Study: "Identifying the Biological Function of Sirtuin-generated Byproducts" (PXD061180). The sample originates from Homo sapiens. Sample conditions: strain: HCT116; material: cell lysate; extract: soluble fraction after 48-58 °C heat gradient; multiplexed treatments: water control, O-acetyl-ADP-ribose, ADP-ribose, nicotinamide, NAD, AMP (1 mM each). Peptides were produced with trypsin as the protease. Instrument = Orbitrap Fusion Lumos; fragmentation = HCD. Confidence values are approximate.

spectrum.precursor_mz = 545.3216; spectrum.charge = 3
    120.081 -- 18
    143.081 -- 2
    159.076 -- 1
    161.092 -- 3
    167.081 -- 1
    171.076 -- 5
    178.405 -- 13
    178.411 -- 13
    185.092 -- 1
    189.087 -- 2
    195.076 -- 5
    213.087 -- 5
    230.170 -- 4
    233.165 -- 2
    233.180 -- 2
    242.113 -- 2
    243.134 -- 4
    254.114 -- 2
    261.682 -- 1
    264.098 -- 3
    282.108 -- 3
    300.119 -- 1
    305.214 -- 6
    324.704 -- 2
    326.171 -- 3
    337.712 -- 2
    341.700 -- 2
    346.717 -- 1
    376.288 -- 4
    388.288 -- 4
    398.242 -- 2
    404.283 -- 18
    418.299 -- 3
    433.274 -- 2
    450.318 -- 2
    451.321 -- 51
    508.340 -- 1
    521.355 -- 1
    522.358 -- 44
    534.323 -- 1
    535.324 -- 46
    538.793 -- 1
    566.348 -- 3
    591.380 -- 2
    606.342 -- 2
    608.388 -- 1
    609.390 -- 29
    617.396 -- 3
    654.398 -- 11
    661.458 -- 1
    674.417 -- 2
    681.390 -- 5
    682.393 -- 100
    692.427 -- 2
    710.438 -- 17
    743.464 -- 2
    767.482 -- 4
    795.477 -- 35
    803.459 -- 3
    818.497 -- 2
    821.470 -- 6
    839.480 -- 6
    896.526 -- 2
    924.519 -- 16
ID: (tmtpro)-VMFIETSAK(tmtpro)
How sure: very strong, 99%
PTMs: a TMTpro tag on the N-terminus and a TMTpro tag on K9 | Elemental formula: C62[13C]14H126N12[15N]4O20S | Calculated mass: 1632.9406 Da | Precursor mass error: +1.4 ppm | Cleavages seen: 8 of 8 | Cleavage: one end was not made by the enzyme
Assignments:
y1: 451.321
y2: 522.358
y2^2: 261.682
y3: 609.390
y4: 710.438
y5: 839.480
b1: 404.283
b2: 535.324
b3: 682.393
b4: 795.477
b5: 924.519
y3-H2O: 591.380
y4-H2O: 692.427
y4-H2O^2: 346.717
y5-H2O: 821.470
a1: 376.288
a3: 654.398
a4: 767.482
a5: 896.526
internal SA: 159.076
internal TS-CO: 161.092
internal TS-H2O: 171.076
internal TS: 189.087
internal IE: 243.134
F immonium: 120.081
whole tag: 305.214